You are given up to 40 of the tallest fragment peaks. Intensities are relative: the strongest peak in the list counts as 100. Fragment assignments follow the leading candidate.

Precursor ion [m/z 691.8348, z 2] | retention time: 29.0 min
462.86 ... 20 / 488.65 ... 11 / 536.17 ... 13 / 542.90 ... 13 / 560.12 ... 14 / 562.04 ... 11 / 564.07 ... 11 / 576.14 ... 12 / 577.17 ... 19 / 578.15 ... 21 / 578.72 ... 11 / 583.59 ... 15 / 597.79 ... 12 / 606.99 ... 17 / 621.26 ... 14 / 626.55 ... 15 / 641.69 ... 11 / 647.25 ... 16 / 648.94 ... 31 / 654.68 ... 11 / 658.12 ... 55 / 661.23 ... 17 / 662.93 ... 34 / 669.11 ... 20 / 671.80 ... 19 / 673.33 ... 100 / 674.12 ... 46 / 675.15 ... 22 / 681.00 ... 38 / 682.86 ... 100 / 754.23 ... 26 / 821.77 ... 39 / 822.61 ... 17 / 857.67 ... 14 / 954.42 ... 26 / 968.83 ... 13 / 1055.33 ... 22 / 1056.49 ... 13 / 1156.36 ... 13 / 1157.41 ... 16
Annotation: y5 = 606.99 | y6 = 754.23 | y9 = 1055.33 | y10 = 1156.36 | y10^2+ = 578.72 | parent-H2O^2+ = 682.86 | y9 isotope = 1056.49
Peptide matches:
1. ILTSDVFQDCNK (probable)
Modified residues: none
Monoisotopic mass: 1381.6548 Da
Precursor mass error: +0.2 ppm
Explained intensity: 21%
Backbone bonds with an ion: 4 of 11
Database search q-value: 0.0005
Source protein: von Willebrand factor (VWF, P04275)
Position in protein: 1062-1073
Protein's organism: Homo sapiens
Measured neutral mass: 1381.655 Da

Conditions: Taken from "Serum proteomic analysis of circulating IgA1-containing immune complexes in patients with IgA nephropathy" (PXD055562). The biological source of the sample is Homo sapiens. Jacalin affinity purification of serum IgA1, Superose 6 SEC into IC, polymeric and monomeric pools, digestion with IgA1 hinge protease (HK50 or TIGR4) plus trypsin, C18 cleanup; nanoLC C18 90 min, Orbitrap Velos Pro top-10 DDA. Experimental condition: material: blood serum; extract: IgA1 immune complex fraction. The digestion used trypsin. Run on LTQ Orbitrap Velos. MS2 resolution: low (0.5 m/z tolerance).